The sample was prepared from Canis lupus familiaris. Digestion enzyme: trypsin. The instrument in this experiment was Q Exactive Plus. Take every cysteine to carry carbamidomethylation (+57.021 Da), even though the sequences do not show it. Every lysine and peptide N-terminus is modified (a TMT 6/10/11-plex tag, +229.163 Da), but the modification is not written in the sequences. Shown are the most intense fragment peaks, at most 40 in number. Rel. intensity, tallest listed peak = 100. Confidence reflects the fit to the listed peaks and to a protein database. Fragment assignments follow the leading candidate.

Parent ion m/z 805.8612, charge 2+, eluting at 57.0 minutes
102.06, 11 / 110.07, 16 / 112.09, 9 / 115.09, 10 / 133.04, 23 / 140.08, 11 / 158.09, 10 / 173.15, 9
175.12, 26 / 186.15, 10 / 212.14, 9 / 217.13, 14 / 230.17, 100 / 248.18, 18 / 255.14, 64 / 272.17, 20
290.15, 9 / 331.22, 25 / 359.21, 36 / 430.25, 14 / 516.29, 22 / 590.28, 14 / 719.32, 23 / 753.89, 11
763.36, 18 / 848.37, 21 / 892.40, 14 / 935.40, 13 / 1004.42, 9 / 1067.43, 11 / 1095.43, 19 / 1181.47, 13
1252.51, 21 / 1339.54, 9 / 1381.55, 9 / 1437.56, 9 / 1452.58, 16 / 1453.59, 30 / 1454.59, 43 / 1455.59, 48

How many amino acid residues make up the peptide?
Length: 11 residues.

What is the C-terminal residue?
Arginine, symbol R.

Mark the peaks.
{"Imm-E": 102.06, "Imm-R-NH3": 112.09, "Imm-C(cam)": 133.04, "y1-NH3": 158.09, "y1": 175.12, "whole tag": 230.17, "y2-NH3": 255.14, "y2": 272.17, "a1": 331.22, "b1": 359.21, "b2": 430.25, "y4": 516.29, "b3": 590.28, "b4": 719.32, "y6": 763.36, "b5": 848.37, "y7": 892.40, "b6": 935.40, "y8-NH3": 1004.42, "a7": 1067.43, "b7": 1095.43, "y9": 1181.47, "y10": 1252.51, "b9": 1339.54}

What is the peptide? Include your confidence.
EACEESCPFPR
P(correct): 0.99

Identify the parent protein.
WAP, Kazal, immunoglobulin, Kunitz and NTR domain-containing protein 2 (WFIKKN2, A0A8C0NKQ9), residues 429 to 439.

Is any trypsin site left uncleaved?
Count: 0.

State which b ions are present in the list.
b1, b2, b3, b4, b5, b6, b7 and b9.